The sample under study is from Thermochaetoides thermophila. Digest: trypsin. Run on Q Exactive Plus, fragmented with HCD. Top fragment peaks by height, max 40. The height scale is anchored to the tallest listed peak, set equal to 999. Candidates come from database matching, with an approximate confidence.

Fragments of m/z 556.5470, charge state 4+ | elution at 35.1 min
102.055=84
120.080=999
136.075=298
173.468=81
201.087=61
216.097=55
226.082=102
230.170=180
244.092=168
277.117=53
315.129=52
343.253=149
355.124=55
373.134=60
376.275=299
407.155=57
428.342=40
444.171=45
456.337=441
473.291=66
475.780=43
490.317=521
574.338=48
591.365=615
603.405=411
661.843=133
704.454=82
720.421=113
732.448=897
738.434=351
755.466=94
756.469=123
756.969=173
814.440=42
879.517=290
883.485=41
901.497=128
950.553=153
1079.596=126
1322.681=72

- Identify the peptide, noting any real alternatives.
  [+229.1629]-LIFEFAENEYFTNK[+229.1629] [secure]

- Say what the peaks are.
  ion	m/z
y(1)	376.275
y(2)	490.317
y(3)	591.365
y(4)	738.434
y(5)	901.497
b(1)	343.253
b(2)	456.337
b(3)	603.405
b(4)	732.448
b(5)	879.517
b(6)	950.553
b(7)	1079.596
b(9)	1322.681
y(2)-17	473.291
y(3)-17	574.338
y(4)-18	720.421
y(5)-18	883.485
a(2)	428.342
a(4)	704.454
internal AE	201.087
internal TN	216.097
internal EN-18	226.082
internal EN	244.092
internal FE	277.117
internal AEN	315.129
internal ENE-18	355.124
internal ENE	373.134
internal NEY	407.155
internal AENE	444.171
imm E	102.055
imm F	120.080
imm Y	136.075
cleaved tag	230.170

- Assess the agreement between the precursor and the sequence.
  The error is -3.4 ppm, given a calculated m/z of 556.5489.

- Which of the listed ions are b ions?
  b1, b2, b3, b4, b5, b6, b7 and b9.

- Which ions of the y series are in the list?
  y1, y2, y3, y4 and y5.

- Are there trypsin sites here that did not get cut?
  Missed sites: 0.